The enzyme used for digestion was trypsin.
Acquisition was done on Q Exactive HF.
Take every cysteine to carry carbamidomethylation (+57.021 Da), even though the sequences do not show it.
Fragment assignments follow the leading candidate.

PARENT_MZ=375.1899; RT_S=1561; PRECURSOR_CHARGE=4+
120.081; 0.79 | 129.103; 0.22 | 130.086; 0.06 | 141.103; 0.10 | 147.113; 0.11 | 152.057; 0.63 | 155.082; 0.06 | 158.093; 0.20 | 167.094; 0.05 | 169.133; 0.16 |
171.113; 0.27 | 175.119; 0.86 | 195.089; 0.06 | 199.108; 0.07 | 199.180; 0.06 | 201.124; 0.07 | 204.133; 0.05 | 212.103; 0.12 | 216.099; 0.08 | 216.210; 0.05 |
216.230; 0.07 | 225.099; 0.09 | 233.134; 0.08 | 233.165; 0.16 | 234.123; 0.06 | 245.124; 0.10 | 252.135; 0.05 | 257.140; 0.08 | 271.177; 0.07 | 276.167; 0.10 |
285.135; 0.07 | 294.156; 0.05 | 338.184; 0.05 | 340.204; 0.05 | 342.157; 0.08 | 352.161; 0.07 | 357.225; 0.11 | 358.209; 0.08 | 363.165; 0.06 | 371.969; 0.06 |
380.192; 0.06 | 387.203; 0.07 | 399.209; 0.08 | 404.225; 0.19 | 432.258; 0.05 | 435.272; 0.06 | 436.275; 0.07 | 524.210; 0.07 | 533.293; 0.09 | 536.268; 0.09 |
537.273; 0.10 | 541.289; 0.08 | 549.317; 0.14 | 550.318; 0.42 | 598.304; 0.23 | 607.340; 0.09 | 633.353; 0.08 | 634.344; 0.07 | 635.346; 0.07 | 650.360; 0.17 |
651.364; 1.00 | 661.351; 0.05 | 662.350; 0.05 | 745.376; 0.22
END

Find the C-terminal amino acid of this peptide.
Arginine, R.

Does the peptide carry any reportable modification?
Yes. To report: oxidation on M1.

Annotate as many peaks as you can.
175.12  y1
120.08  Imm-F
598.30  y5
745.38  y6
158.09  y1-NH3
404.23  y3
276.17  y2
233.13  a2
541.29  y4
342.16  int HFG
387.20  y3-NH3
294.16  int GVH

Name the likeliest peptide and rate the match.
M(+15.99)LQAGVHFGHQTR
Reliability: 0.98

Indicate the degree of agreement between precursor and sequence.
theoretical_mz=375.1899; error=-0.1 ppm.

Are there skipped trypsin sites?
It has none.